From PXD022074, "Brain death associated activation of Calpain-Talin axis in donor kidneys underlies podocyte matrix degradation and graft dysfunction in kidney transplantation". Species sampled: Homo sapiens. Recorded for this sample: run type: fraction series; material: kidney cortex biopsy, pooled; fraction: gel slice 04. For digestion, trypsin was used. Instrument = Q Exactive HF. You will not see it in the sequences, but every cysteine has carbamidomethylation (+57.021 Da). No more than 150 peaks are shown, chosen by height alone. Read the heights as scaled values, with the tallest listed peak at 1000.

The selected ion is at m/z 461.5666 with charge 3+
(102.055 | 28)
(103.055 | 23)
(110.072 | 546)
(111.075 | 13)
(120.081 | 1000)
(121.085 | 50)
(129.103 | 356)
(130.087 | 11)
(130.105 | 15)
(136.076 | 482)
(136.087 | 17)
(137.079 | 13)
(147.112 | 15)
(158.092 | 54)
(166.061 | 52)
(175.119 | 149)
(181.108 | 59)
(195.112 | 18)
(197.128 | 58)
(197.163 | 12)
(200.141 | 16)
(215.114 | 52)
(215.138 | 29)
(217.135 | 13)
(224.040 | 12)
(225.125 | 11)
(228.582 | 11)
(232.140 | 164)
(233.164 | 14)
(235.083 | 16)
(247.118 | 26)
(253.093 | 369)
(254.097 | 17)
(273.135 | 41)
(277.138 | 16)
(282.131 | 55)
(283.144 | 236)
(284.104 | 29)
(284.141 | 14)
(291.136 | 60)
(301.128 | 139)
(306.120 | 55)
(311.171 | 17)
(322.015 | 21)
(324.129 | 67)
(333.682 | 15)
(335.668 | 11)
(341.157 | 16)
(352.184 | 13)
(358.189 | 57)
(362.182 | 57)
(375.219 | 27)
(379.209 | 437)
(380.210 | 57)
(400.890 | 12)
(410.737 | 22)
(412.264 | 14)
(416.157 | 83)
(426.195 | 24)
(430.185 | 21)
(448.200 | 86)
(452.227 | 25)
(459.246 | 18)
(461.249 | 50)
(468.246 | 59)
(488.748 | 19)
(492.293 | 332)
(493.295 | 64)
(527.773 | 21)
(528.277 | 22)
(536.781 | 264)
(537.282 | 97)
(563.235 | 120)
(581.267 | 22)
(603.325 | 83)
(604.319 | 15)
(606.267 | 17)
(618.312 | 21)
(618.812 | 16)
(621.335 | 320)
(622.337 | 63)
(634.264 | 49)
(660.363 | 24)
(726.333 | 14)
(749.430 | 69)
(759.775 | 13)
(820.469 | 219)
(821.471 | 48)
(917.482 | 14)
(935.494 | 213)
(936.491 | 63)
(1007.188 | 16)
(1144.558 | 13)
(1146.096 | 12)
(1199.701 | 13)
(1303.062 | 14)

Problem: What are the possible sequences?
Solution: FYHDAKEIFGR (secure)

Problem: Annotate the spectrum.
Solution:
| m/z | ion |
|---|---|
| 102.055 | E immonium |
| 110.072 | H immonium |
| 111.075 | H immonium+i |
| 120.081 | F immonium |
| 121.085 | F immonium+i |
| 136.076 | Y immonium |
| 137.079 | Y immonium+i |
| 158.092 | y1-NH3 |
| 175.119 | y1 |
| 200.141 | int AK |
| 215.114 | y2-NH3 |
| 232.140 | y2 |
| 253.093 | int HD |
| 254.097 | int HD+i |
| 273.135 | int YH-CO |
| 283.144 | a2 |
| 301.128 | int YH |
| 311.171 | y5^2 |
| 324.129 | int HDA |
| 358.189 | y9^3 |
| 362.182 | y3-NH3 |
| 375.219 | y6^2 |
| 379.209 | y3 |
| 380.210 | y3+i |
| 410.737 | y7^2 |
| 416.157 | int YHD |
| 430.185 | b3-H2O |
| 448.200 | b3 |
| 452.227 | int HDAK |
| 459.246 | y8-H2O^2 |
| 468.246 | y8^2 |
| 492.293 | y4 |
| 493.295 | y4+i |
| 527.773 | y9-H2O^2 |
| 528.277 | y9-H2O^2+i |
| 536.781 | y9^2 |
| 537.282 | y9^2+i |
| 603.325 | y5-H2O |
| 606.267 | a5 |
| 618.312 | y10^2 |
| 618.812 | y10^2+i |
| 621.335 | y5 |
| 622.337 | y5+i |
| 634.264 | b5 |
| 749.430 | y6 |
| 820.469 | y7 |
| 821.471 | y7+i |
| 917.482 | y8-H2O |
| 935.494 | y8 |
| 936.491 | y8+i |